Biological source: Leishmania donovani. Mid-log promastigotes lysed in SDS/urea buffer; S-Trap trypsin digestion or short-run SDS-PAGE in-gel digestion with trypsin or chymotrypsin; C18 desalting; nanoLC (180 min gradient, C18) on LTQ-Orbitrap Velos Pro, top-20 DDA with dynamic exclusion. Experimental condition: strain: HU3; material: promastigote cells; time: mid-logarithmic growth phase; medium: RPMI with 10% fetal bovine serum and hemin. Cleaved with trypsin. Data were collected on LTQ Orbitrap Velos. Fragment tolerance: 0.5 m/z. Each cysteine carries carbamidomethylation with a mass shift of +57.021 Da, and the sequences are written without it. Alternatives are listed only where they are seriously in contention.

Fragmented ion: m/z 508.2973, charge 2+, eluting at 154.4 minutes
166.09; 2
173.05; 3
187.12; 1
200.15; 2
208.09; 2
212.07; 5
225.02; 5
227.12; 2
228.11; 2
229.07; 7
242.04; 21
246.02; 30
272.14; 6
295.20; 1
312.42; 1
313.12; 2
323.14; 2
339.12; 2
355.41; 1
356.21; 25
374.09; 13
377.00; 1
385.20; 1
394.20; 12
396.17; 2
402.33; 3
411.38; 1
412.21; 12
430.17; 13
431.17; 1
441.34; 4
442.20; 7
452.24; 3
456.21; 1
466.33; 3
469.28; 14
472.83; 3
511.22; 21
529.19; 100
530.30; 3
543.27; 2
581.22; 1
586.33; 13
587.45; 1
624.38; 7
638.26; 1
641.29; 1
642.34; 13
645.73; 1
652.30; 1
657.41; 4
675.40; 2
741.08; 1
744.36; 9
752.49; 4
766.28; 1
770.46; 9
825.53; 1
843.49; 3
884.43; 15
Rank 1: TAVSAVLQNI [very strong, 99%]
Modifications: none; Precursor error: +8.9 ppm; Bond coverage: 8 of 9; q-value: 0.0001; Precursor neutral mass: 1014.580 Da; Order taken from the database: T1-A2
Peaks accounted for: 529.19 is b6 | 246.02 is y2 | 356.21 is y3-H2O | 511.22 is b6-H2O | 884.43 is b9 | 469.28 is y4-H2O | 586.33 is y5 | 642.34 is b7 | 430.17 is b5 | 374.09 is y3 | 412.21 is b5-H2O | 770.46 is b8 | 744.36 is y7 | 229.07 is y2-NH3 | 624.38 is b7-H2O | 272.14 is b3 | 657.41 is y6 | 752.49 is b8-H2O | 843.49 is y8 | 173.05 is b2 | 530.30 is b6 M+1 | 587.45 is y5 M+1 | 431.17 is b5 M+1